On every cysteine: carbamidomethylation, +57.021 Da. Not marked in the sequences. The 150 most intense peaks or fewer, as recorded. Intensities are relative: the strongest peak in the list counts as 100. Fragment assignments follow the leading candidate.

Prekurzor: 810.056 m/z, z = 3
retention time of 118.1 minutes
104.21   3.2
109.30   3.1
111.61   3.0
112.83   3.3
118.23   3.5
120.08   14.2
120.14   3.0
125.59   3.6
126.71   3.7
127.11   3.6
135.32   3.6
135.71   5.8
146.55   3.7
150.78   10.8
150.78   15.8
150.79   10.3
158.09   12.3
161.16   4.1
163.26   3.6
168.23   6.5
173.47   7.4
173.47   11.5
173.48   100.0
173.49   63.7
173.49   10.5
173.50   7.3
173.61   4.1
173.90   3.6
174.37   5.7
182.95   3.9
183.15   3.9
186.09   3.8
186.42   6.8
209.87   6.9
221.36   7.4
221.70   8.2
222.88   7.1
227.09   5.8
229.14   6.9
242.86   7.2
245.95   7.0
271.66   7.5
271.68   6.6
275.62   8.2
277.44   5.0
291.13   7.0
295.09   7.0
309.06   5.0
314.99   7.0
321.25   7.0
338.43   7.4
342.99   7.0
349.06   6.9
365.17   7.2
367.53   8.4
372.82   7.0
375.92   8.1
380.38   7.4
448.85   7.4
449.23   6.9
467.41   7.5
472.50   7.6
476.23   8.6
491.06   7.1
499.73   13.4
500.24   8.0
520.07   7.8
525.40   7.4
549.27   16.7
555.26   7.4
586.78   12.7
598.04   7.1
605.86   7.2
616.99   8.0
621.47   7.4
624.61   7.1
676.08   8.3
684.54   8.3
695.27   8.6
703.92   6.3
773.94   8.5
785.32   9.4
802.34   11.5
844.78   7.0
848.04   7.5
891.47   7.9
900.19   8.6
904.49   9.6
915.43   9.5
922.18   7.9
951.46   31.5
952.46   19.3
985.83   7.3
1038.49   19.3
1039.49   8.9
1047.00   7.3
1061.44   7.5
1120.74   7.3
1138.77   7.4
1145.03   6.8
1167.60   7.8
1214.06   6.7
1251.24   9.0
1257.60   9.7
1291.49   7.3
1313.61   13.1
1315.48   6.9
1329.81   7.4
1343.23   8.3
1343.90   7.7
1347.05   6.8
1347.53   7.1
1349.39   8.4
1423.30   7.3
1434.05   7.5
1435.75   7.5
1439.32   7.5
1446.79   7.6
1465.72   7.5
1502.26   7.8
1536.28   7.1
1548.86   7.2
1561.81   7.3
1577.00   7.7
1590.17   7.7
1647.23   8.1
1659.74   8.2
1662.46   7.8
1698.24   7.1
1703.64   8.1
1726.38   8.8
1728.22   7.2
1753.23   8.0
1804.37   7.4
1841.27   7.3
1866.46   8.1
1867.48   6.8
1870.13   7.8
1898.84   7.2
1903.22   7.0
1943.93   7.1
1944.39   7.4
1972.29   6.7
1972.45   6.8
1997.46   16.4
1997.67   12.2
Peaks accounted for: y4 555.26, y8 951.46, y8++ 476.23, y9 1038.49, y12 1313.61, b2 186.09, b7 802.34, b8 915.43, b7-NH3 785.32, a2 158.09, imm F 120.08, y8 13C 952.46, y9 13C 1039.49
Shortlist:
- NACDVELLTVGAFSPLEGFM[+15.9949]NK, fairly confident
Share of listed intensity explained: 13%; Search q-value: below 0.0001; Protein: sulfate adenylyltransferase (CHLRE_03g203850v5, A0A2K3DZ59); Location: 114-135; Organism: Chlamydomonas reinhardtii; Precursor neutral mass: 2427.146 Da; Residues the ladder does not order: N1-A2, C3-L7, T9-V10, G11-F13, P15-G18, F19-K22

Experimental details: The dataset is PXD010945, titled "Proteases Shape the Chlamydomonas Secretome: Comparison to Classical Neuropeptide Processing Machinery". The sample analysed here came from Chlamydomonas reinhardtii. Experimental condition: material: soluble secretome of mating gametes; extract: SDS-PAGE gel slice, tryptic digest. Digestion of the proteins employed trypsin. Tandem mass spectra were obtained on Orbitrap Fusion by means of HCD fragmentation.